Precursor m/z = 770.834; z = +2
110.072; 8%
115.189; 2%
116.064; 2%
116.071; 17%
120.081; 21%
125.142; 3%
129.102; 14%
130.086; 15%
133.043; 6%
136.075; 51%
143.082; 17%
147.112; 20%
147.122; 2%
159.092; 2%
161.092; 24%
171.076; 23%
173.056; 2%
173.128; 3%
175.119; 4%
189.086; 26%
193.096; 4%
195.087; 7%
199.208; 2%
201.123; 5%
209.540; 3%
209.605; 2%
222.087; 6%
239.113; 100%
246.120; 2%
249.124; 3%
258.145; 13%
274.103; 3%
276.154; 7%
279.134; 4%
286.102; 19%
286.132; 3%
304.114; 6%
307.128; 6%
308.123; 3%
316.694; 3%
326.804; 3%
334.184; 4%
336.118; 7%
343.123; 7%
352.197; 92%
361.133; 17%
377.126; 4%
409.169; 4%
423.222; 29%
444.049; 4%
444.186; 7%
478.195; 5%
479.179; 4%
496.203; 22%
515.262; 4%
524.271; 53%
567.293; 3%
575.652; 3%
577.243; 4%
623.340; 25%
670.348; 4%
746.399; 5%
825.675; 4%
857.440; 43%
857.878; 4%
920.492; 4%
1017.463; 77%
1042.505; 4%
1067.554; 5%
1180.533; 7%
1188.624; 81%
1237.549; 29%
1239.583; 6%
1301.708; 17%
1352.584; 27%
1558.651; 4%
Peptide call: STDGYC[Carbamidomethyl]SFVTFEK
Estimated confidence: 99%
Modified residues: carbamidomethylation on C6; Elemental formula: C68H97N15O24S; Calculated monoisotopic mass: 1539.6552 Da; Source protein: Chromatin assembly factor 1 subunit B (CHAF1B, Q13112); Residues: 365-377; Neutral mass: 1539.653 Da; Order not shown by the fragments: S1-T2, S7-F8
Assignments: 120.081 is imm(F), 129.102 is y1-H2O, 130.086 is y1-NH3, 133.043 is imm(C(cam)), 136.075 is imm(Y), 147.112 is y1, 161.092 is a2, 171.076 is b2-H2O, 173.056 is DG internal, 173.128 is VT-CO internal, 189.086 is b2, 201.123 is VT internal, 249.124 is TF internal, 258.145 is y2-H2O, 274.103 is TDG internal, 276.154 is y2, 286.102 is b3-H2O, 304.114 is b3, 336.118 is DGY internal, 343.123 is b4-H2O, 361.133 is b4, 423.222 is y3, 524.271 is y4, 623.340 is y5, 857.440 is y7, 1017.463 is y8, 1180.533 is y9, 1237.549 is y10, 1352.584 is y11

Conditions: The sample was obtained from Homo sapiens. The sample: strain: K562; treatment: none (nuclear proteome); extract: nuclear extract, FASP digest; method: label-free, SAX fractionation; fraction: SAX pH 5. Fragmentation was done with HCD.